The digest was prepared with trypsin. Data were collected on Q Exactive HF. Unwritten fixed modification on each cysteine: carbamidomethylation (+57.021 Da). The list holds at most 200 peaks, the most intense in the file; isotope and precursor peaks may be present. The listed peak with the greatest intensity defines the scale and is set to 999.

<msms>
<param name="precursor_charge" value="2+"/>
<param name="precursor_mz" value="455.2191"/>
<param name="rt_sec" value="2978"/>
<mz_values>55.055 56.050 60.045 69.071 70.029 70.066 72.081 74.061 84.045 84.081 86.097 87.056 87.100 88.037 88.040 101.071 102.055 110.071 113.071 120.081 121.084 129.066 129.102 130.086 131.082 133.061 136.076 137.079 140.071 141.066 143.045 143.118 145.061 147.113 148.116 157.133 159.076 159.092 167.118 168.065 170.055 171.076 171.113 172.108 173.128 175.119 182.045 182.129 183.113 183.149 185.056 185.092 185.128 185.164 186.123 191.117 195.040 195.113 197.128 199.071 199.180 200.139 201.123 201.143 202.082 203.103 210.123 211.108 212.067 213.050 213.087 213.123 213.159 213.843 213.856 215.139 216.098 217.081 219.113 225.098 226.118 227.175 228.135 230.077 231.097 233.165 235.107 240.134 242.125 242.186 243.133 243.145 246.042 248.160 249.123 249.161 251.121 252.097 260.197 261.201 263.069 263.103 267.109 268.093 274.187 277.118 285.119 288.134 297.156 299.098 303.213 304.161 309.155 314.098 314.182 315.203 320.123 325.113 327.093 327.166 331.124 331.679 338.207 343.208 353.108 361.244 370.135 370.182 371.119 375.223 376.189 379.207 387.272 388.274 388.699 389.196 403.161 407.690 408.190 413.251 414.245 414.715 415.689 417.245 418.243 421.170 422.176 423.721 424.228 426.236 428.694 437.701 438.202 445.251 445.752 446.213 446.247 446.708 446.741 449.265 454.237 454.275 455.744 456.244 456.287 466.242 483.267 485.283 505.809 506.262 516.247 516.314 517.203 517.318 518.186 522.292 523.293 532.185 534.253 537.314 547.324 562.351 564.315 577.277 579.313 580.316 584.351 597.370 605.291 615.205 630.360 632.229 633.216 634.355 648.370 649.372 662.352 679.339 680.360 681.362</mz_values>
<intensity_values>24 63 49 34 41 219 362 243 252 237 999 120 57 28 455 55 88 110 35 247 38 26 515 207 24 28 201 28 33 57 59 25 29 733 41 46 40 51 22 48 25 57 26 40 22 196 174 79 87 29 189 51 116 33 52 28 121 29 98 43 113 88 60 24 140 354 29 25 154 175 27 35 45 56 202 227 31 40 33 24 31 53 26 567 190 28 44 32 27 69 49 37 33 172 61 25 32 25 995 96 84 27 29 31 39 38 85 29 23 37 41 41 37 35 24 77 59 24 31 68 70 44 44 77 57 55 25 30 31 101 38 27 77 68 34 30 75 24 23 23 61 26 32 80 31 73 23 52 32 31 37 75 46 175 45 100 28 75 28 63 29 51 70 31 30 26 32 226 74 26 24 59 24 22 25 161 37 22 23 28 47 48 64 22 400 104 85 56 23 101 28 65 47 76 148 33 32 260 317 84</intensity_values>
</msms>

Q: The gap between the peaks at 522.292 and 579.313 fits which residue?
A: The difference is 57.021, which corresponds to glycine (G), residue mass 57.021.

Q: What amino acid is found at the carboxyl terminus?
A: Lysine, symbol K.

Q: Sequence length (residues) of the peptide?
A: Residues: 8.

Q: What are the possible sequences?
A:
1. DNTGFDIK (confidence 99%)

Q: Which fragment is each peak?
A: 74.06 is Imm-T; 84.08 is Imm-K-NH3; 86.10 is Imm-L/I; 87.06 is Imm-N; 87.10 is Imm-L/I isotope; 88.04 is a1+; 120.08 is Imm-F; 121.08 is Imm-F isotope; 129.10 is y1-H2O+; 130.09 is y1-NH3+; 131.08 is int TG-CO; 141.07 is int TG-H2O; 147.11 is y1+; 148.12 is y1+ isotope; 159.08 is int TG; 202.08 is a2+; 212.07 is b2-H2O+; 213.05 is b2-NH3+; 216.10 is int NT; 230.08 is b2+; 235.11 is int FD-CO; 242.19 is y2-H2O+; 260.20 is y2+; 261.20 is y2+ isotope; 263.10 is int FD; 314.10 is b3-NH3+; 320.12 is int GFD; 331.12 is b3+; 331.68 is y6-H2O++; 370.14 is b4-H2O+; 371.12 is b4-NH3+; 375.22 is y3+; 376.19 is int FDI; 388.70 is y7-H2O++; 389.20 is y7-NH3++; 421.17 is int TGFD; 422.18 is int TGFD isotope; 446.21 is p-H2O++; 446.71 is p-NH3++; 517.20 is b5-H2O+; 518.19 is b5-NH3+; 522.29 is y4+; 523.29 is y4+ isotope; 579.31 is y5+; 580.32 is y5+ isotope; 632.23 is b6-H2O+; 633.22 is b6-NH3+; 662.35 is y6-H2O+; 680.36 is y6+; 681.36 is y6+ isotope

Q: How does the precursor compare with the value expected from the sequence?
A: The deviation from the calculated m/z of 455.2193 is -0.3 ppm.

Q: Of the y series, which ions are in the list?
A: y1, y2, y3, y4, y5 and y6.

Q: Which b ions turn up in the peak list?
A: b2 and b3.